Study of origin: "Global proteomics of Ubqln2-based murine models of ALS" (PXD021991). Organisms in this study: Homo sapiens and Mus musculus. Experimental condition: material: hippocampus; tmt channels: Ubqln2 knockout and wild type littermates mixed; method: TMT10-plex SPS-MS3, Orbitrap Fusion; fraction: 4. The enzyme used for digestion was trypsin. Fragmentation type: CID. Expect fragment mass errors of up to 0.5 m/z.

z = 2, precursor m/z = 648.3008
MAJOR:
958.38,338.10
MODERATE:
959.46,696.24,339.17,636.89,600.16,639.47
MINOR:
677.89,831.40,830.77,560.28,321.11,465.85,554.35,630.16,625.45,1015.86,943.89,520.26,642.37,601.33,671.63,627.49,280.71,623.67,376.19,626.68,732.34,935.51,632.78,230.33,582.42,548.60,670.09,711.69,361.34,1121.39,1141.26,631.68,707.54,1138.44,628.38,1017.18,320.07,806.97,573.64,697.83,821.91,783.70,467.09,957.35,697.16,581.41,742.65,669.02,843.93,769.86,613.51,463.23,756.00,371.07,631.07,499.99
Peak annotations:
321.11	y2-NH3
338.10	y2
600.16	y4
601.33	y4 iso1
639.47	precursor-H2O^2
696.24	b4
935.51	y7
958.38	b6
959.46	b6 iso1
Peptide: (tmt)-MGYDFDYR, strong
Elemental formula: C56[13C]4H83N12[15N]O17S
Intensity explained: 63%
Residues whose order the peaks leave open: G2-D4, F5-D6, Y7-R8